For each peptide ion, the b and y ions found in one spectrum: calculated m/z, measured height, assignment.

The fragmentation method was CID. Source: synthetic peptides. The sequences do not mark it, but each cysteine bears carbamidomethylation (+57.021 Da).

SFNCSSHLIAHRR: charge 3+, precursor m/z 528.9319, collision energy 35
675.844:100 (y11^2+)
618.823:15 (y10^2+)
538.807:8 (y9^2+)
539.316:5 (y4)
235.108:4 (b2)
495.291:4 (y8^2+)
705.838:2 (b12^2+)
509.181:2 (b4)
749.378:1 (y12^2+)
468.279:1 (y3)
559.258:1 (b10^2+)
383.246:1 (y6^2+)
175.119:1 (y1)
652.400:1 (y5)
270.162:1 (y4^2+)
349.151:1 (b3)
331.220:1 (y2)
683.245:1 (b6)
234.643:1 (y3^2+)
326.704:1 (y5^2+)
902.543:1 (y7)
467.198:1 (b8^2+)
596.213:1 (b5)
1046.472:1 (b9)
933.388:1 (b8)
765.484:1 (y6)
820.304:1 (b7)
1117.510:1 (b10)
1254.568:1 (b11)
1076.607:1 (y9)
166.114:1 (y2^2+)

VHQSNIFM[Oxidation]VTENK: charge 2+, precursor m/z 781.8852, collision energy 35
1326.636:100 (y11)
732.351:68 (y12^2+)
1198.577:39 (y10)
491.246:37 (y4)
737.350:36 (y6)
884.418:35 (y7)
237.135:32 (b2)
679.352:32 (b6)
1072.524:29 (b9)
365.193:26 (b3)
590.314:20 (y5)
1111.545:18 (y9)
997.502:16 (y8)
826.421:15 (b7)
1302.615:13 (b11)
1173.572:12 (b10)
1416.658:12 (b12)
973.456:11 (b8)
261.156:8 (y2)
390.198:6 (y3)
566.268:6 (b5)
452.225:5 (b4)
442.713:3 (y7^2+)
556.276:2 (y9^2+)
587.290:2 (b10^2+)

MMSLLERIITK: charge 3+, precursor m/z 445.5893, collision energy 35
536.840:100 (y9^2+)
602.360:67 (y10^2+)
263.088:6 (b2)
493.324:3 (y8^2+)
436.782:2 (y7^2+)
380.240:1 (y6^2+)
350.120:1 (b3)
248.160:1 (y2)
315.719:1 (y5^2+)
431.220:1 (b7^2+)
630.430:1 (y5)
474.329:1 (y4)
361.245:1 (y3)
576.288:1 (b5)
147.113:1 (y1)
759.472:1 (y6)
872.556:1 (y7)
463.204:1 (b4)
487.762:1 (b8^2+)
974.516:1 (b8)
861.432:1 (b7)
705.331:1 (b6)
237.668:1 (y4^2+)
985.640:1 (y8)
1087.600:1 (b9)
181.126:1 (y3^2+)

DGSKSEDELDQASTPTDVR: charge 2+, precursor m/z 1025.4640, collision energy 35
967.951:100 (y18^2+)
974.490:67 (y9)
587.315:62 (y5)
1076.438:55 (b10)
1776.741:49 (b17)
1331.644:46 (y12)
775.394:40 (y7)
1089.517:36 (y10)
1463.613:33 (b14)
846.432:33 (y8)
719.284:28 (b7)
1446.671:27 (y13)
688.362:27 (y6)
1662.745:27 (y15)
961.411:23 (b9)
1202.601:22 (y11)
1275.534:14 (b12)
1204.496:13 (b11)
1362.566:12 (b13)
604.257:11 (b6)
1575.713:9 (y14)
1661.714:7 (b16)
848.327:7 (b8)
895.924:6 (y16^2+)
939.440:6 (y17^2+)
475.215:3 (b5)
938.408:3 (b18^2+)
389.214:2 (y3)
831.360:2 (b16^2+)
888.874:2 (b17^2+)
490.262:1 (y4)
388.183:1 (b4)
601.804:1 (y11^2+)
666.326:1 (y12^2+)
732.310:1 (b14^2+)
638.270:1 (b12^2+)
681.786:1 (b13^2+)
545.262:1 (y10^2+)
1560.666:1 (b15)
481.209:1 (b9^2+)
1877.872:1 (y17)
602.752:1 (b11^2+)
788.360:1 (y14^2+)

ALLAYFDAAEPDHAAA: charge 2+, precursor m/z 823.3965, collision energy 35
581.268:100 (y6)
778.873:100 (b15^2+)
1065.525:93 (b10)
936.483:44 (b9)
710.310:43 (y7)
743.354:29 (b14^2+)
1114.480:26 (y11)
967.412:21 (y10)
781.348:18 (y8)
1277.543:18 (y12)
1277.605:18 (b12)
865.445:14 (b8)
852.385:13 (y9)
679.381:12 (b6)
731.336:10 (y14^2+)
794.408:10 (b7)
532.313:10 (b5)
1348.580:8 (y13)
707.836:8 (b13^2+)
369.188:7 (y4)
369.250:7 (b4)
298.213:4 (b3)
1485.701:2 (b14)
674.794:2 (y13^2+)
639.275:2 (y12^2+)
787.878:2 (y15^2+)
1414.664:1 (b13)
484.209:1 (y10^2+)
484.215:1 (y5)
1461.664:1 (y14)
1162.578:1 (b11)
391.177:1 (y8^2+)
232.129:1 (y3)
1556.738:1 (b15)

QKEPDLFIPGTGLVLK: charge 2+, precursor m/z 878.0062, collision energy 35
784.493:100 (y8)
1369.809:50 (y13)
813.977:48 (y15^2+)
858.436:35 (b7)
748.411:24 (b14^2+)
1157.729:24 (y11)
897.577:24 (y9)
971.520:22 (b8)
1044.645:22 (y10)
804.953:17 (b15^2+)
749.929:14 (y14^2+)
1498.852:11 (y14)
687.440:10 (y7)
1125.594:9 (b10)
1068.572:9 (b9)
711.367:8 (b6)
386.203:8 (b3)
685.408:8 (y13^2+)
1608.900:7 (b15)
698.877:6 (b13^2+)
486.263:5 (b8^2+)
598.283:5 (b5)
1272.756:5 (y12)
1495.816:4 (b14)
529.371:4 (y5)
1226.642:4 (b11)
630.419:4 (y6)
563.301:3 (b10^2+)
359.265:3 (y3)
579.368:3 (y11^2+)
472.349:2 (y4)
1626.947:2 (y15)
483.256:2 (b4)
449.292:1 (y9^2+)
1396.747:1 (b13)
260.197:1 (y2)
257.161:1 (b2)

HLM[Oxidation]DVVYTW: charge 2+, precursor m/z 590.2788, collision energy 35
711.349:100 (b6)
975.460:91 (b8)
874.413:70 (b7)
469.208:64 (y3)
306.145:54 (y2)
568.277:38 (y4)
205.097:34 (y1)
488.234:29 (b8^2+)
612.281:19 (b5)
437.710:5 (b7^2+)
782.372:2 (y6)
513.213:2 (b4)
356.178:1 (b6^2+)
667.345:1 (y5)
251.150:1 (b2)
398.186:1 (b3)
929.407:1 (y7)
257.110:1 (b4^2+)
1042.491:1 (y8)

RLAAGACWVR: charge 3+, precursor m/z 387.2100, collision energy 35
493.255:100 (b9^2+)
460.267:47 (y3)
350.682:39 (b7^2+)
270.192:34 (b2)
270.666:34 (b6^2+)
310.652:33 (y4^2+)
469.288:30 (b5)
175.119:23 (y1)
620.297:22 (y4)
540.325:17 (b6)
443.721:12 (b8^2+)
274.187:11 (y2)
346.171:9 (y5^2+)
374.682:5 (y6^2+)
412.267:5 (b4)
230.637:5 (y3^2+)
700.356:3 (b7)
171.118:2 (b3^2+)
235.148:2 (b5^2+)
502.261:2 (y9^2+)
410.200:1 (y7^2+)
748.356:1 (y6)
691.334:1 (y5)
886.435:1 (b8)

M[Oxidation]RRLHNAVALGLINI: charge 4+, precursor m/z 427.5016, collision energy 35
487.954:100 (b13^3+)
674.885:97 (b12^2+)
450.259:80 (b12^3+)
618.343:57 (b11^2+)
497.772:56 (b8^2+)
533.290:39 (b9^2+)
246.145:29 (y2)
412.565:25 (b11^3+)
412.719:25 (b6^2+)
355.863:25 (b9^3+)
731.427:22 (b13^2+)
332.184:17 (b8^3+)
448.238:16 (b7^2+)
393.557:14 (b10^3+)
529.334:11 (y5)
132.102:7 (y1)
359.229:7 (y3)
713.456:6 (y7)
642.419:6 (y6)
299.161:5 (b7^3+)
589.832:4 (b10^2+)
520.655:3 (y14^3+)
472.313:2 (y4)
468.621:1 (y13^3+)
624.377:1 (y12^2+)
275.482:1 (b6^3+)
460.245:1 (b3)
573.329:1 (b4)
812.524:1 (y8)
287.168:1 (b4^2+)
237.467:1 (b5^3+)
710.388:1 (b5)
154.086:1 (b3^3+)
824.431:1 (b6)
152.576:1 (b2^2+)
702.428:1 (y13^2+)

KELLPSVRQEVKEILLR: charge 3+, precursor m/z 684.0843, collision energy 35
783.970:100 (y13^2+)
961.575:75 (y16^2+)
897.054:59 (y15^2+)
840.512:25 (y14^2+)
484.313:6 (b4)
938.567:6 (b16^2+)
668.398:6 (b6)
590.838:4 (b10^2+)
640.372:4 (b11^2+)
643.414:4 (y5)
870.577:4 (y7)
771.509:3 (y6)
514.371:3 (y4)
735.444:3 (y12^2+)
768.941:3 (b13^2+)
825.483:3 (b14^2+)
371.229:3 (b3)
642.393:3 (y10^2+)
526.317:3 (b9^2+)
435.792:3 (y7^2+)
258.145:3 (b2)
704.420:2 (b12^2+)
882.025:2 (b15^2+)
691.928:2 (y11^2+)
288.203:2 (y2)
923.567:1 (b8)
767.466:1 (b7)
581.366:1 (b5)
1180.668:1 (b10)
564.343:1 (y9^2+)
500.314:1 (y8^2+)
401.287:1 (y3)
1127.678:1 (y9)
386.258:1 (y6^2+)
322.211:1 (y5^2+)
1279.737:1 (b11)
384.237:1 (b7^2+)
1051.626:1 (b9)
999.620:1 (y8)
201.147:1 (y3^2+)
1283.779:1 (y10)

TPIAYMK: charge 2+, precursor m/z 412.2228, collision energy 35
361.699:100 (y6^2+)
625.338:49 (y5)
512.254:27 (y4)
383.229:14 (b4)
199.108:12 (b2)
441.217:9 (y3)
677.333:9 (b6)
313.173:9 (y5^2+)
312.192:9 (b3)
722.391:8 (y6)
147.113:8 (y1)
546.292:3 (b5)
278.153:3 (y2)